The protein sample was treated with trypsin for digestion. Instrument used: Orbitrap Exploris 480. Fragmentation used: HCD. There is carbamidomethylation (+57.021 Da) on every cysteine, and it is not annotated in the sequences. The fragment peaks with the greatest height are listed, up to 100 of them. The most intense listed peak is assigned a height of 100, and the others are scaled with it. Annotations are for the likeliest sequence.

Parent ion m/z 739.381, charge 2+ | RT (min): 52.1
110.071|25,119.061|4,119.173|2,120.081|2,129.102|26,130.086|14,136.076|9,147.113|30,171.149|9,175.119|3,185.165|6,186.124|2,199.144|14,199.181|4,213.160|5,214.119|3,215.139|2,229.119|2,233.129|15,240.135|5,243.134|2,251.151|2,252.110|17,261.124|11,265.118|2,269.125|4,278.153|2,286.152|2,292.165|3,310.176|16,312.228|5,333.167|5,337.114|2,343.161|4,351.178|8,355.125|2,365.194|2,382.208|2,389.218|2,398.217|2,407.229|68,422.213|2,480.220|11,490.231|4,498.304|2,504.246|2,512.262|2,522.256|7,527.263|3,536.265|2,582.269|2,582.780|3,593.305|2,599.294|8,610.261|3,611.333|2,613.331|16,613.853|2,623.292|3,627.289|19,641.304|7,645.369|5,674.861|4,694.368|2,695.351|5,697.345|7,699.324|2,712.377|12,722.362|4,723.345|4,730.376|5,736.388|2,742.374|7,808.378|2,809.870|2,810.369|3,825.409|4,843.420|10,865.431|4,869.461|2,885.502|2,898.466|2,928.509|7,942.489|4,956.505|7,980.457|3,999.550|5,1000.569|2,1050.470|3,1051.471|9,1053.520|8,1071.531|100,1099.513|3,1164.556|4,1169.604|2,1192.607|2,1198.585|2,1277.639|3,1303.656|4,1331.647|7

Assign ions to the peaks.
147.113 = y1+ +K, 310.176 = y2+ +Y, 407.229 = y3+ +P, 522.256 = y4+ +D, 736.388 = y6+ +TI, 865.431 = y7+ +E, 980.457 = y8+ +D, 1192.607 = y10+ +LV, 674.861 = y11++ +R, 286.152 = b2+ +ER, 498.304 = b4+ +LV, 613.331 = b5+ +D, 742.374 = b6+ +E, 843.420 = b7+ +T, 422.213 = b7++, 956.505 = b8+ +I, 1071.531 = b9+ +D, 536.265 = b9++, 1331.647 = b11+ +PY, 129.102 = y1-H2O+, 130.086 = y1-NH3+, 292.165 = y2-H2O+, 389.218 = y3-H2O+, 504.246 = y4-H2O+, 269.125 = b2-NH3+, 382.208 = b3-NH3+, 825.409 = b7-H2O+, 1053.520 = b9-H2O+, 527.263 = b9-H2O++, 928.509 = a8+, 1303.656 = a11+, 730.376 = prec-H2O++, 185.165 = int. LV-CO, 213.160 = int. LV, 215.139 = int. TI, 229.119 = int. ID, 233.129 = int. PY-CO, 261.124 = int. PY, 136.076 = imm(Y)

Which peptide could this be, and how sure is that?
ERLVDETIDPYK
Assignment confidence: very high

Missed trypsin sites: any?
The missed-cleavage count is 1, with no cut after R2.